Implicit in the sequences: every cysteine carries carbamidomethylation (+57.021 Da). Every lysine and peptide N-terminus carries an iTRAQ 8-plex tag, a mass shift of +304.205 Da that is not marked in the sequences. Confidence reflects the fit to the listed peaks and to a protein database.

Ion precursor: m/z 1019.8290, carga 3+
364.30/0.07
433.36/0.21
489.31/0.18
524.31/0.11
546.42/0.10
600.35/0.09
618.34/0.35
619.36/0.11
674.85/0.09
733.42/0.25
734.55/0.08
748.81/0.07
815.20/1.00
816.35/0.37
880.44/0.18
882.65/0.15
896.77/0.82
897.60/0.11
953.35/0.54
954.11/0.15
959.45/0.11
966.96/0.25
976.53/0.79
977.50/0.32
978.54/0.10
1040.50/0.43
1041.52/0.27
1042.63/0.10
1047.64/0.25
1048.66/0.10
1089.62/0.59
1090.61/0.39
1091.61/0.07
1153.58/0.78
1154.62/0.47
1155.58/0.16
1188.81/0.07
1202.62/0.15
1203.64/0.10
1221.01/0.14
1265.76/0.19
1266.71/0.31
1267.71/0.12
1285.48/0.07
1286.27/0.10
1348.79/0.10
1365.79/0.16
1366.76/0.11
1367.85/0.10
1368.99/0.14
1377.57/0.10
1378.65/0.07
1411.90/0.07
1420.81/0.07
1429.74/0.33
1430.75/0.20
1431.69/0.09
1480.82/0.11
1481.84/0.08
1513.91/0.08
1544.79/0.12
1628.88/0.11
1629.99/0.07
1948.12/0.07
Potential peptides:
* QITREDFATFDYILCM(+15.99)DESNLR (0.90)
Precursor mass error: +4.1 ppm; Share of listed intensity explained: 64%; Order not fixed by the main ion series: T3-D6, F7-A8, T9-F10, S19-R22
Peaks accounted for: b_11 2+ = 815.20; b_12 2+ = 896.77; y_9 = 1153.58; b_15 2+ = 1089.62; b_13 2+ = 953.35; y_9 isotope = 1154.62; y_8 = 1040.50; y_5 = 618.34; y_11 = 1429.74; y_10 = 1266.71; y_8 isotope = 1041.52; y_6 = 733.42; b_6 = 1047.64; b_1 = 433.36; y_11 isotope = 1430.75; b_8 = 1265.76; y_7 = 880.44; y_4 = 489.31; b_17 2+ = 1221.01; y_12 = 1544.79; y_10 isotope = 1267.71; y_5 isotope = 619.36; b_6 2+ = 524.31; b_11 = 1628.88; b_2 = 546.42; b_6 isotope = 1048.66; b_9-H2O = 1348.79; y_5-H2O = 600.35; b_10 = 1513.91; y_6 isotope = 734.55; b_11 isotope = 1629.99; b_18 2+ = 1285.48

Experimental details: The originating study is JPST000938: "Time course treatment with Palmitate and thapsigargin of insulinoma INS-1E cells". The analysed material came from Rattus rattus. Recorded for this sample: material: INS-1E insulinoma cells; strain: INS-1E. The peptides come from proteins digested with trypsin. The mass spectrometer used was LTQ Orbitrap Velos, with CID as the fragmentation method. Low-resolution MS/MS; allow 0.5 m/z on fragment masses.